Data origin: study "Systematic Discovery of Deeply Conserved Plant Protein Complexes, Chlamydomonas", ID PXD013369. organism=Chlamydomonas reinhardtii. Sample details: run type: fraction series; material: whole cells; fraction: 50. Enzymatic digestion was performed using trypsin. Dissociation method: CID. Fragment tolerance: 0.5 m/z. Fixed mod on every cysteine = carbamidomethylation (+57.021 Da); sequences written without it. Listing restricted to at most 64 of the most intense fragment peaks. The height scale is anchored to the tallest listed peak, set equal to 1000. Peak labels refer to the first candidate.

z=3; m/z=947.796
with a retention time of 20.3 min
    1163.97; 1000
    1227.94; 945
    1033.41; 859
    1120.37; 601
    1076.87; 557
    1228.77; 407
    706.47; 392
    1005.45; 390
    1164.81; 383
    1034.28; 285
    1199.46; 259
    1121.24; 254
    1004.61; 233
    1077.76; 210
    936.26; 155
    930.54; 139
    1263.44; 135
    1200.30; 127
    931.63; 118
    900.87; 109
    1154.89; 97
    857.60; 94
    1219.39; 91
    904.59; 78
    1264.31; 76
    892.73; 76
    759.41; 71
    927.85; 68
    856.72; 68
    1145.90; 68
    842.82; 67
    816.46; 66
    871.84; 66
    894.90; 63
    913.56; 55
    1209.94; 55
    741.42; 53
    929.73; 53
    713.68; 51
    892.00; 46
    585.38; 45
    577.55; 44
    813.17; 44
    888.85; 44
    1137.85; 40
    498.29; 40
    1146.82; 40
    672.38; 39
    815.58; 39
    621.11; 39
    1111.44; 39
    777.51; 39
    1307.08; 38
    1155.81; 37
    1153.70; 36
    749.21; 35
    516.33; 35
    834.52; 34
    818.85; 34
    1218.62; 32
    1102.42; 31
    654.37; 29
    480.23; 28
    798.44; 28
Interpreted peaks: b7-H2O (498.29), b7 (516.33), b9-H2O (672.38), b10-H2O (759.41), b10 (777.51), y10-NH3 (798.44), y10 (815.58), b11 (834.52), y22++ (892.00), y34+++ (900.87), y25++ (1004.61), y26++ or b27-H2O++ (1033.41), y27++ (1076.87), y28++ (1120.37), y13 (1153.70), y29-H2O++ or y29-NH3++ (1154.89), y29++ (1163.97), b16-H2O or y30++ (1199.46), y31++ (1227.94), y32++ (1263.44)
Match: AASSAGASSSGPGAASGAAGGASPLQGGGGSGKPAK
Confidence: almost certain, 99%
Other possibilities: none
Modifications: none
Elemental formula: C114H189N39O46
Calculated monoisotopic mass: 2840.3649 Da
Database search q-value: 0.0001
Protein: Uncharacterized protein (CHLRE_12g510000v5, A0A2K3D2N5)
Observed mass: 2840.366 Da
Order taken from the database: G6-A7, P12-A14, A15-S23, P24-Q26, G27-K36